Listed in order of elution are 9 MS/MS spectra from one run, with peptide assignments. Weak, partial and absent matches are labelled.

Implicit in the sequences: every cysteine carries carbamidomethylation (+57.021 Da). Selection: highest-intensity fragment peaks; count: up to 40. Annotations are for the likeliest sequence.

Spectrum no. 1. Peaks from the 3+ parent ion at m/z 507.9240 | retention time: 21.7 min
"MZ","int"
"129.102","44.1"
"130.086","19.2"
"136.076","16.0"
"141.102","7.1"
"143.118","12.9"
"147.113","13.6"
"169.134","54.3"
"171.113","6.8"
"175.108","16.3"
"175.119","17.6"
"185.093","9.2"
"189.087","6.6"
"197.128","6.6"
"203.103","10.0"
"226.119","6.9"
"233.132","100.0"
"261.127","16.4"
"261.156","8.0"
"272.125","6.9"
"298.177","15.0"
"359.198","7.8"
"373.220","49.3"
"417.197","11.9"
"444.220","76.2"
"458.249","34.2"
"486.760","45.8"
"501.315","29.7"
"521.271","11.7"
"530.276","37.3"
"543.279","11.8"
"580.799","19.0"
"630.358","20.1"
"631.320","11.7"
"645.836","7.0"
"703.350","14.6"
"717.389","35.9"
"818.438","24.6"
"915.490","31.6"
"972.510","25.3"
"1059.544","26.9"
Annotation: internal TT-CO = 175.108 | y1 = 175.119 | internal TT-H2O = 185.093 | internal TS = 189.087 | b2-CH4SO = 197.128 | internal TT = 203.103 | a2 = 233.132 | b2 = 261.127 | b3-CH4SO = 298.177 | y6++ = 359.198 | y3 = 373.220 | y8++ = 458.249 | y9++ = 486.760 | y4 = 501.315 | y10-H2O++ = 521.271 | y10++ = 530.276 | b6-CH4SO = 543.279 | y11++ = 580.799 | y5 = 630.358 | y12++ = 631.320 | y6 = 717.389 | y7 = 818.438 | y8 = 915.490 | y9 = 972.510 | y10 = 1059.544
Best candidate: M(ox)ITTSGPTSEKPTR (99%)

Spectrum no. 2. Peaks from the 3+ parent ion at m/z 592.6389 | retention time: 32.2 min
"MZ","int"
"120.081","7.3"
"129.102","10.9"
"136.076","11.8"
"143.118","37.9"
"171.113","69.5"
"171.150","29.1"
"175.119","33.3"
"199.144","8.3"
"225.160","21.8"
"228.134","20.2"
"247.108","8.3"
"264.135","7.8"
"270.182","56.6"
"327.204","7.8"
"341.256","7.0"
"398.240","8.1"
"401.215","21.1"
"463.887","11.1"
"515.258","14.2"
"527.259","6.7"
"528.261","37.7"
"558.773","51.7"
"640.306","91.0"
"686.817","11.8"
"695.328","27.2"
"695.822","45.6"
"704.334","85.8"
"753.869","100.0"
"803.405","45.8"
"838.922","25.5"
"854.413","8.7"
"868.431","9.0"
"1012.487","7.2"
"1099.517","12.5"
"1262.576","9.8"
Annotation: immonium Y = 136.076 | a2 = 143.118 | b2 = 171.113 | internal VV-CO = 171.150 | y1 = 175.119 | internal VV = 199.144 | internal VQ = 228.134 | b3 = 270.182 | internal VVQ = 327.204 | internal AVVQ = 398.240 | y3 = 401.215 | y9++ = 515.258 | y10++ = 558.773 | y11++ = 640.306 | y12-H2O++ = 695.328 | y12-NH3++ = 695.822 | y12++ = 704.334 | y13++ = 753.869 | y14++ = 803.405 | y15++ = 838.922 | y7-NH3 = 854.413 | y9-NH3 = 1012.487 | y10-NH3 = 1099.517 | y11-NH3 = 1262.576
Best candidate: VAVVQYSGTGQQ(deam)RPER (50%) or VAVVQYSGTGQ(deam)QRPER (50%)

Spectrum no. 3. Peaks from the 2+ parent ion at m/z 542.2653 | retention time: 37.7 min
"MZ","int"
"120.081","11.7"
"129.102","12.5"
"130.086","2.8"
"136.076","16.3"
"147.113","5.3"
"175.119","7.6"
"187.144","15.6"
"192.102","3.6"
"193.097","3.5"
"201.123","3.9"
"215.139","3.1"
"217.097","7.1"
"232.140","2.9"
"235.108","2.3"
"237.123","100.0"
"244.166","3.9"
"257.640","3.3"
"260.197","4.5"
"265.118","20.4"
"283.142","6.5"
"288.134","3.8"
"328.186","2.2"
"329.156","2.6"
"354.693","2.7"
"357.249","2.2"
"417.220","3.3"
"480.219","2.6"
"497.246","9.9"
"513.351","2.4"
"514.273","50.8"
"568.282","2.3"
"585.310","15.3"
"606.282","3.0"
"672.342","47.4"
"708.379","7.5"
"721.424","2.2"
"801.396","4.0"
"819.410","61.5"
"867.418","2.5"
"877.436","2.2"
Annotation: immonium F = 120.081 | immonium Y = 136.076 | y1 = 175.119 | internal FS-H2O = 217.097 | y2 = 232.140 | internal FS = 235.108 | a2 = 237.123 | y5++ = 257.640 | b2 = 265.118 | internal PAN = 283.142 | y3-NH3 = 329.156 | y4 = 417.220 | y5-NH3 = 497.246 | y5 = 514.273 | y6-NH3 = 568.282 | y6 = 585.310 | y7 = 672.342 | y8-H2O = 801.396 | y8 = 819.410
Best candidate: TYFSAPANGR (99%)

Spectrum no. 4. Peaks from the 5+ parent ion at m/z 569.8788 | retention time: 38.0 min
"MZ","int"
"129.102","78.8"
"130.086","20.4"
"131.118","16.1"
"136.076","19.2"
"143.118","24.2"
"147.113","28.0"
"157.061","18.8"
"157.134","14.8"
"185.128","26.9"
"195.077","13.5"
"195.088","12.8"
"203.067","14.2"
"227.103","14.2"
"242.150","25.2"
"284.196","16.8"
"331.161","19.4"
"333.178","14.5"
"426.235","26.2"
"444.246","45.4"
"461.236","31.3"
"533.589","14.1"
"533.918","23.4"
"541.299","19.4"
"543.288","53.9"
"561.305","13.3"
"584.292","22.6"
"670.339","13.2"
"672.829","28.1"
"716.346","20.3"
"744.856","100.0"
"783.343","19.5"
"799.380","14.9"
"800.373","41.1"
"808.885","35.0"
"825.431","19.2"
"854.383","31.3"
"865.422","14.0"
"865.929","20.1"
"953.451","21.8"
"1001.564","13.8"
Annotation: y1-H2O = 129.102 | y1-NH3 = 130.086 | y1 = 147.113 | b2 = 203.067 | internal PE = 227.103 | internal LQ = 242.150 | internal GLL = 284.196 | b3 = 331.161 | y3 = 333.178 | b4-H2O = 426.235 | b4 = 444.246 | y4 = 461.236 | b5 = 541.299 | y10++ = 543.288 | b6 = 670.339 | y13++ = 672.829 | y14++ = 716.346 | y15++ = 744.856 | b7 = 799.380 | y16-NH3++ = 800.373 | y16++ = 808.885 | y17++ = 865.422 | y17++ M+1 = 865.929
Best candidate: SDKLPEEM(ox)GLLQGSSGDKRAPGDQGEK (99%)

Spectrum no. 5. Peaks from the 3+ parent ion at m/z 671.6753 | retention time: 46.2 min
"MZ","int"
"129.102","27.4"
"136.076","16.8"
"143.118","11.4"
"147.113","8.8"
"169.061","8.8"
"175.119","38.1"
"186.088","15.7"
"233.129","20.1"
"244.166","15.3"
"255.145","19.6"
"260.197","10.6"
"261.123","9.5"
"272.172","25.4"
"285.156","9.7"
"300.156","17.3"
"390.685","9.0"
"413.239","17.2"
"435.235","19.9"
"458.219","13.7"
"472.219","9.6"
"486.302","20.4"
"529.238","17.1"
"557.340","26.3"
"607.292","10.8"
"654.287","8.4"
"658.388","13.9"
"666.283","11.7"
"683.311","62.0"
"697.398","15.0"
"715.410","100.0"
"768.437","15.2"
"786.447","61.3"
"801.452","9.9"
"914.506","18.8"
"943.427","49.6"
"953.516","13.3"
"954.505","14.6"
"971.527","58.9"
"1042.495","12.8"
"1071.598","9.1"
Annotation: immonium Y = 136.076 | y1 = 175.119 | internal GQ = 186.088 | internal PY-CO = 233.129 | y2-NH3 = 255.145 | internal PY = 261.123 | y2 = 272.172 | internal VGQ = 285.156 | b9++ = 390.685 | b5 = 472.219 | y4 = 486.302 | b6 = 529.238 | y5 = 557.340 | y6 = 658.388 | b8-NH3 = 666.283 | b8 = 683.311 | y7-H2O = 697.398 | y7 = 715.410 | y8-H2O = 768.437 | y8 = 786.447 | y9 = 914.506 | b10 = 943.427 | y10-H2O = 953.516 | y10-NH3 = 954.505 | y10 = 971.527 | b11 = 1042.495
Best candidate: KN(deam)GNGGPGPYVGQAGTATLPR (55%) or KNGN(deam)GGPGPYVGQAGTATLPR (45%)

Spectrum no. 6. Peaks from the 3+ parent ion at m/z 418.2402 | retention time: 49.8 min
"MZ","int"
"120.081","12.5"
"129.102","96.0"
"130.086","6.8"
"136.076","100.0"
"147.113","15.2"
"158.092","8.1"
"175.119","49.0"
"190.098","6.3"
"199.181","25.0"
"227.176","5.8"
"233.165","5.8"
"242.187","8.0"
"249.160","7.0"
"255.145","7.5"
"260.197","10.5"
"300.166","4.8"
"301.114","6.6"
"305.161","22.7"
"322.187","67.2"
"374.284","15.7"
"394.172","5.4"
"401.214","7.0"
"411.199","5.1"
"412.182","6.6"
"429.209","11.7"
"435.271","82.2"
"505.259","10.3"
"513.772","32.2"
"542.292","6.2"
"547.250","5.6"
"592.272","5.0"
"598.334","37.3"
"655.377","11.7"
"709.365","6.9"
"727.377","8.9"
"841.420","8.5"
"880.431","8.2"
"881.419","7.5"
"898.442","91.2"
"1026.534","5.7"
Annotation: immonium F = 120.081 | immonium Y = 136.076 | y1-NH3 = 158.092 | y1 = 175.119 | a2 = 199.181 | b2 = 227.176 | internal IK = 242.187 | internal KGN = 300.166 | internal GNE = 301.114 | y2-NH3 = 305.161 | y2 = 322.187 | b7-NH3++ = 401.214 | internal KGNE = 429.209 | y3 = 435.271 | y8-NH3++ = 505.259 | y8++ = 513.772 | y4 = 598.334 | b6 = 655.377 | y5-H2O = 709.365 | y5 = 727.377 | y6 = 841.420 | y7-H2O = 880.431 | y7-NH3 = 881.419 | y7 = 898.442 | y8 = 1026.534
Best candidate: IIKGNEYIFR (50%) or LLKGNEYIFR (50%)

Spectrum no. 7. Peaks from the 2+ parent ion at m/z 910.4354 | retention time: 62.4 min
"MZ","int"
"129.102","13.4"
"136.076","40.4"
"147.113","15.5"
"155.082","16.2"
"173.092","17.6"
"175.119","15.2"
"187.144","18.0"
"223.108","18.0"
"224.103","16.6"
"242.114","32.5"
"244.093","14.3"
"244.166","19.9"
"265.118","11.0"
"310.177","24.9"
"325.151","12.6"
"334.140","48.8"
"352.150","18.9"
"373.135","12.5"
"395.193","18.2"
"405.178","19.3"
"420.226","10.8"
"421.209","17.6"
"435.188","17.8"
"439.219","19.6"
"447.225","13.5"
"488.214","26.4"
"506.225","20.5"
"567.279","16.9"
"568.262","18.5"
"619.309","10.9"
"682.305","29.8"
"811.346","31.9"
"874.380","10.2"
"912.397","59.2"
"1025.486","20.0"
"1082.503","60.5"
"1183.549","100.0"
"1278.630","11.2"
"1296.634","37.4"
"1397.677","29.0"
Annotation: y1-H2O = 129.102 | immonium Y = 136.076 | y1 = 147.113 | b2-H2O = 155.082 | b2 = 173.092 | b3-H2O = 242.114 | internal N(deam)Q = 244.093 | internal YT = 265.118 | y2 = 310.177 | internal TSY-H2O = 334.140 | internal TSY = 352.150 | internal EN(deam)Q = 373.135 | b4-H2O = 405.178 | y3-H2O = 421.209 | y3 = 439.219 | b5-H2O = 506.225 | y4 = 567.279 | b6-H2O = 619.309 | y5 = 682.305 | y6 = 811.346 | y7 = 912.397 | y8 = 1025.486 | y9 = 1082.503 | y10 = 1183.549 | y11-H2O = 1278.630 | y11 = 1296.634 | y12 = 1397.677
Best candidate: ATSYTITGLTEN(deam)QEYK (65%) or ATSYTITGLTENQ(deam)EYK (35%)

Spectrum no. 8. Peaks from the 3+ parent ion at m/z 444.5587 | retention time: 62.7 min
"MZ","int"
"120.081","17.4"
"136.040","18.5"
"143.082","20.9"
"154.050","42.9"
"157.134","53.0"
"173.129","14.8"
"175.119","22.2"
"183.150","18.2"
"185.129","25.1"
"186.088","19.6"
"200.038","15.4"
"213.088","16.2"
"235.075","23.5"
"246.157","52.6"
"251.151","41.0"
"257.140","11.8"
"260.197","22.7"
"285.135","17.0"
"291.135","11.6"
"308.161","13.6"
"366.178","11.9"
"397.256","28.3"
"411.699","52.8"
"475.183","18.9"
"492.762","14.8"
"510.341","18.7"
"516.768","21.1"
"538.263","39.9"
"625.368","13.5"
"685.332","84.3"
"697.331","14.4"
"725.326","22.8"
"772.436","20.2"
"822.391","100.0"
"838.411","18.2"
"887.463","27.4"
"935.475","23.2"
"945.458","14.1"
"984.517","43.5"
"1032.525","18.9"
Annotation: immonium F = 120.081 | a2 = 157.134 | y1 = 175.119 | b2 = 185.129 | internal N(deam)P = 213.088 | y2 = 246.157 | internal LH = 251.151 | internal HF-CO = 257.140 | internal HF = 285.135 | y6++ = 411.699 | y8++ = 516.768 | y4 = 538.263 | y5 = 685.332 | y6 = 822.391 | y7 = 935.475 | y8 = 1032.525
Best candidate: LAN(deam)PLHFYEAR (80%) or LANPLHFYEAR picked at isotope +1 (10%)

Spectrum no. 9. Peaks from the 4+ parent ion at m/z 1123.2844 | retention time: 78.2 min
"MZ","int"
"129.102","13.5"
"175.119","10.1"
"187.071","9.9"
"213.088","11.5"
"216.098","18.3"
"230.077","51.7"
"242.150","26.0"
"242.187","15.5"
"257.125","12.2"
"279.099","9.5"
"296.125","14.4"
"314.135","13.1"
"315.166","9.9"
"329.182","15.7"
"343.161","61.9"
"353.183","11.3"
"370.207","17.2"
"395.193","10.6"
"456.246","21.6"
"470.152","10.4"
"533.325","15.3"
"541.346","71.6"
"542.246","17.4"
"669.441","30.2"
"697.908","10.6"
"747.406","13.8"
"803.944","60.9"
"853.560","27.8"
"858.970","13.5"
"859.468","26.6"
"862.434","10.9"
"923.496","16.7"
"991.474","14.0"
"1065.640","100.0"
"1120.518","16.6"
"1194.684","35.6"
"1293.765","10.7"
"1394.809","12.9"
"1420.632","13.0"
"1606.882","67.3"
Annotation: y1 = 175.119 | internal EG = 187.071 | internal PD = 213.088 | internal SQ = 216.098 | b2 = 230.077 | internal QL = 242.150 | internal LK = 242.187 | internal QQ = 257.125 | internal YD = 279.099 | internal PDT-H2O = 296.125 | internal PDT = 314.135 | a3 = 315.166 | internal LSQ = 329.182 | b3 = 343.161 | internal QLQ = 370.207 | b4 = 456.246 | y10++ = 533.325 | y5 = 541.346 | internal PDTVE = 542.246 | y6 = 669.441 | y13++ = 697.908 | b6 = 747.406 | y15++ = 803.944 | y8 = 853.560 | y16-H2O++ = 858.970 | y16-NH3++ = 859.468 | b7 = 862.434 | y17-NH3++ = 923.496 | b8 = 991.474 | y10 = 1065.640 | b9 = 1120.518 | y11 = 1194.684 | y12 = 1293.765 | y13 = 1394.809 | b13 = 1420.632 | y15 = 1606.882
Best candidate: DNILKYDEEGGGEEDQDYDLSQLQQPDTVEPDAIKPVGIR picked at isotope +1 (80%) or something else (20%)

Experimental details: The sample was prepared from Homo sapiens. Experimental condition: clinical group: histologically normal; time: fetal; material: heart; extract: basic reversed-phase peptide fractionation; method: basic reversed-phase fractionation, LTQ Orbitrap Elite; fraction: 21. Protease used: trypsin. The fragments were produced by HCD.